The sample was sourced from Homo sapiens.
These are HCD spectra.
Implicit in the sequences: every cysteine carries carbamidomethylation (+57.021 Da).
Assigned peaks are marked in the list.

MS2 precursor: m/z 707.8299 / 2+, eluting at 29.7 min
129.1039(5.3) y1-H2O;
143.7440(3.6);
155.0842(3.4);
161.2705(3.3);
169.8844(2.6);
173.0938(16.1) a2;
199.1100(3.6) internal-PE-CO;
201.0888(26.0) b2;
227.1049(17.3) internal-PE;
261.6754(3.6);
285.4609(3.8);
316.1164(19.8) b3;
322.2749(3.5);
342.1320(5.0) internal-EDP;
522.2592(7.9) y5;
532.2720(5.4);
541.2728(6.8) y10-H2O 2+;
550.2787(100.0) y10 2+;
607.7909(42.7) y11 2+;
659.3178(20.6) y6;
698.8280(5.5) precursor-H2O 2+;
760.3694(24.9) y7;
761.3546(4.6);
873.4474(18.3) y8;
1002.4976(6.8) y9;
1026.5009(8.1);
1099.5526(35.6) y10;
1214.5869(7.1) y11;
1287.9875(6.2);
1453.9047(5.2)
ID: AEDPELTHSSSNK 99%
Chemical formula: C57H91N17O25
Monoisotopic mass: 1413.6372 Da
Backbone bonds with an ion: 7 of 12
Protein: Ras-related protein Rab-23 (RAB23, Q9ULC3)
Position in protein: 178-190
Protein's organism: Homo sapiens
Neutral mass: 1413.645 Da
Order taken from the database: A1-E2, S9-K13